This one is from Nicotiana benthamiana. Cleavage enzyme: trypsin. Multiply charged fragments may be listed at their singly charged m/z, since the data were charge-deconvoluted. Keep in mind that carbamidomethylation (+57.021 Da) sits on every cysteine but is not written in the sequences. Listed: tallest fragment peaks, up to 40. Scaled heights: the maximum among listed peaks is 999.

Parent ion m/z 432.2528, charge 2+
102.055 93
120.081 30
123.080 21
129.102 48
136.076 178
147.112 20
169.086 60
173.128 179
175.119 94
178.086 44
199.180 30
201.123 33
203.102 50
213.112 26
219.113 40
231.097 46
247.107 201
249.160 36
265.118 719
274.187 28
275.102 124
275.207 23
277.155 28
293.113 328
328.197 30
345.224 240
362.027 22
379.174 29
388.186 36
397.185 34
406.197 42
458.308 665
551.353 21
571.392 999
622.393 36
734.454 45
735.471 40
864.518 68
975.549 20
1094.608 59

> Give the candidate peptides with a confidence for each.
(ac)-SYLIAVR
Confidence: 85%

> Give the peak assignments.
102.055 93 a1
120.081 30 ?
123.080 21 ?
129.102 48 ?
136.076 178 Imm-Y
147.112 20 ?
169.086 60 ?
173.128 179 ?
175.119 94 y1
178.086 44 ?
199.180 30 ?
201.123 33 ?
203.102 50 ?
213.112 26 ?
219.113 40 ?
231.097 46 ?
247.107 201 ?
249.160 36 YL-CO internal
265.118 719 a2
274.187 28 y2
275.102 124 b2-H2O
275.207 23 ?
277.155 28 YL internal
293.113 328 b2
328.197 30 y3-NH3
345.224 240 y3
362.027 22 ?
379.174 29 ?
388.186 36 b3-H2O
397.185 34 ?
406.197 42 b3
458.308 665 y4
551.353 21 ?
571.392 999 y5
622.393 36 ?
734.454 45 y6
735.471 40 ?
864.518 68 ?
975.549 20 ?
1094.608 59 ?

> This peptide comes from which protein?
Photosystem I reaction center subunit III (LOC104227234, A0A1U7WKB2, Nicotiana sylvestris), residues 177 to 183; the same sequence is also encoded elsewhere (other genes: 4).

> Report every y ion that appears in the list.
y1, y2, y3, y4, y5 and y6.